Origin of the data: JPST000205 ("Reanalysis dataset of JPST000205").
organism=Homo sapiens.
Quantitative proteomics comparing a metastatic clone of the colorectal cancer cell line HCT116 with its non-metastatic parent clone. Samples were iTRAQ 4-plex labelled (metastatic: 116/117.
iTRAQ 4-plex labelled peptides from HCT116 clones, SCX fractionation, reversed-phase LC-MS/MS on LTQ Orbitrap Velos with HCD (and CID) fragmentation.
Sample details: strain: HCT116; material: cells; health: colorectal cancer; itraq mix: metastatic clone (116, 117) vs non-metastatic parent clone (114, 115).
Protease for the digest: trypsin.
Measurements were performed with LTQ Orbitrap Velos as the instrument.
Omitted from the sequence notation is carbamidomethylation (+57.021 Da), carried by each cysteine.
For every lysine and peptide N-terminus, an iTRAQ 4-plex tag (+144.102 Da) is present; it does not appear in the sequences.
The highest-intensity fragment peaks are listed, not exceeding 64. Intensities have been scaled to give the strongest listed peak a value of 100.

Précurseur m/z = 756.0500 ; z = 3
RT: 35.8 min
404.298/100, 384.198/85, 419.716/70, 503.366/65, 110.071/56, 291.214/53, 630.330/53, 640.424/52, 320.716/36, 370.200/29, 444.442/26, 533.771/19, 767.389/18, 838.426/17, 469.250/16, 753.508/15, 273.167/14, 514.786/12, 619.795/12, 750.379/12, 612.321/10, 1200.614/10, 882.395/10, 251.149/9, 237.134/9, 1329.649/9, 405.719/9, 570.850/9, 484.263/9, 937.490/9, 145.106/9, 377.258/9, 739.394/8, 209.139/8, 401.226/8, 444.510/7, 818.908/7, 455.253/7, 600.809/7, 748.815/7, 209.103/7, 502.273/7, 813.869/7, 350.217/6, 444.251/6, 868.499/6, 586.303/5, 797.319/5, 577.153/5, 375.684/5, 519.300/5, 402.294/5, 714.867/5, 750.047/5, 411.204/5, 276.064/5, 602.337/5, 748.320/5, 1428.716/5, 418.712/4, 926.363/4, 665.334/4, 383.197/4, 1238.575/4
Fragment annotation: 110.071 imm(H) | 209.103 internal HA | 209.139 internal HV-CO | 237.134 internal HV | 251.149 internal IH | 273.167 b1 | 276.064 internal DC | 291.214 y1 | 320.716 y4++ | 350.217 internal IHV | 375.684 b5-NH3++ | 377.258 y5++ | 384.198 b5++ | 401.226 b2 | 404.298 y2 | 411.204 b6-NH3++ | 419.716 b6++ | 469.250 b7++ | 484.263 b3-H2O | 502.273 b3 | 503.366 y3 | 514.786 y7++ | 533.771 b8++ | 600.809 y9++ | 602.337 a4 | 612.321 b4-H2O | 619.795 b10++ | 630.330 b4 | 640.424 y4 | 665.334 y10++ | 714.867 y11++ | 739.394 a5 | 748.320 b12-H2O++ | 748.815 b12-NH3++ | 750.047 precursor-H2O+++ | 750.379 y12++ | 753.508 y5 | 767.389 b5 | 813.869 b13++ | 818.908 y13++ | 838.426 b6 | 882.395 b14++ | 937.490 b7 | 1200.614 y9 | 1238.575 b10 | 1329.649 y10 | 1428.716 y11
Assignment: QQTQHAVEGDCDIHVLK [confident]
Modifications: only the fixed ones; Mass error: -5.9 ppm; Share of listed intensity explained: 86%; Cleavages seen: 14 of 16; Taxon: Bos taurus; Residues the ladder does not order: G9-D10, C11-D12